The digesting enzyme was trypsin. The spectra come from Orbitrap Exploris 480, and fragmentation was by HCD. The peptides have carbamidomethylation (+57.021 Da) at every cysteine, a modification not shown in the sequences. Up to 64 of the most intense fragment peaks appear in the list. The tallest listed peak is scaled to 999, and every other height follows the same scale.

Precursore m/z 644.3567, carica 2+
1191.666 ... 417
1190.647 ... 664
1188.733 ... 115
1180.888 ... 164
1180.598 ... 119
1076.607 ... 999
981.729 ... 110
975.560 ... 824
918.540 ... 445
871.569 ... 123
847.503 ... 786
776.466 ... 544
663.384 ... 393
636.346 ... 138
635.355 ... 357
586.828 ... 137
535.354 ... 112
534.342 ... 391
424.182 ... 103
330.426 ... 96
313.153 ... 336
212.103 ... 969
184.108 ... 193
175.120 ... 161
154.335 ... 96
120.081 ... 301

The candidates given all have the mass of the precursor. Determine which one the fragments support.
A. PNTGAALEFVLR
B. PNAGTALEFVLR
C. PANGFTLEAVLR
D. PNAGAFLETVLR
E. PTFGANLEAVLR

A
Matched b and y ions stand at 11 for A, 8 for B, 2 for C, 4 for D and 2 for E.

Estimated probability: 0.99
Assignments: 120.081 = Imm-F; 175.120 = y1; 184.108 = a2; 212.103 = b2; 313.153 = b3; 424.182 = b5-NH3; 534.342 = y4; 586.828 = y11-H2O++; 635.355 = p-H2O++; 663.384 = y5; 776.466 = y6; 847.503 = y7; 918.540 = y8; 975.560 = y9; 1076.607 = y10; 1190.647 = y11